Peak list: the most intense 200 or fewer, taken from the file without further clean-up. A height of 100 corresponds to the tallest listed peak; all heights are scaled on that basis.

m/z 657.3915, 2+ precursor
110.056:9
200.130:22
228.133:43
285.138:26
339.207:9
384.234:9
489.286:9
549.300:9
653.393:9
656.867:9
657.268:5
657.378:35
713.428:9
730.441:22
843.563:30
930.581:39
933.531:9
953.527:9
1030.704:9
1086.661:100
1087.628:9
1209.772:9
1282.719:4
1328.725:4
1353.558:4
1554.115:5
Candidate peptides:
1. NLGVSIQLQTLK (prob. 99%)
Mods: none; Chemical formula: C58H104N16O18; Share of listed intensity explained: 59%; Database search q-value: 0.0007
Ions assigned: 228.13 is b2, 384.23 is b4, 489.29 is y4, 713.43 is y6-NH3, 730.44 is y6, 843.56 is y7, 930.58 is y8, 953.53 is b9, 1086.66 is y10

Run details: Digest: trypsin.